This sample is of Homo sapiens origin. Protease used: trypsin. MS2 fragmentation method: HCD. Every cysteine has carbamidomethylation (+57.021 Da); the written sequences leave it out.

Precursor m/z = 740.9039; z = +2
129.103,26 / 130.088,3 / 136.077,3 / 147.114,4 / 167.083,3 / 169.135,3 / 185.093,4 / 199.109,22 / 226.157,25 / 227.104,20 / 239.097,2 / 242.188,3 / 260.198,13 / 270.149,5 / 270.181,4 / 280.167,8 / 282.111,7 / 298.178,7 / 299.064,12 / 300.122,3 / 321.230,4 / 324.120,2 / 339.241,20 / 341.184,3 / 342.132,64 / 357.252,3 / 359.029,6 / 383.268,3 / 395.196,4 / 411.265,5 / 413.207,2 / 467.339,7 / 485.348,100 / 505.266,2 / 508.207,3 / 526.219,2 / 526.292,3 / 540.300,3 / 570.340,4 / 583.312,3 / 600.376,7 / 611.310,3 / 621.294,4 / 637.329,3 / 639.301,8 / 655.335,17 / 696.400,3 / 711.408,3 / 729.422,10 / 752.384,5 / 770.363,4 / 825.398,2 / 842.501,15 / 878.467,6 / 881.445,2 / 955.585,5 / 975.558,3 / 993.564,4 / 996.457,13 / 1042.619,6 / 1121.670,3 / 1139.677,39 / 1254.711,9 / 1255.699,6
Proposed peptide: PEDPSLLEDPKIK
Confidence: almost certain
Modified residues: none
Elemental formula: C66H109N15O23
Calculated mass: 1479.7821 Da
Error: +7.5 ppm
Share of listed intensity explained: 84%
Bond coverage: 10 of 12
Precursor neutral mass: 1479.793 Da
Residues the ladder does not order: P1-E2, P10-K11
Labelled peaks:
- 129.103: y1-H2O
- 130.088: y1-NH3
- 147.114: y1
- 167.083: PS-H2O internal
- 185.093: PS internal
- 199.109: a2
- 226.157: PK internal
- 227.104: b2
- 242.188: y2-H2O
- 260.198: y2
- 280.167: PSL-H2O internal
- 282.111: DPS-H2O internal
- 298.178: PSL internal
- 300.122: DPS internal
- 324.120: b3-H2O
- 339.241: PKI internal
- 341.184: DPK internal
- 342.132: b3
- 411.265: PSLL internal
- 413.207: DPSL internal
- 467.339: y4-H2O
- 485.348: y4
- 508.207: b5-H2O
- 526.219: b5
- 570.340: y10++
- 600.376: y5
- 611.310: b11++
- 621.294: b6-H2O
- 639.301: b6
- 655.335: PSLLED internal
- 711.408: y6-H2O
- 729.422: y6
- 752.384: b7
- 842.501: y7
- 955.585: y8
- 996.457: b9
- 1042.619: y9
- 1121.670: y10-H2O
- 1139.677: y10
- 1254.711: y11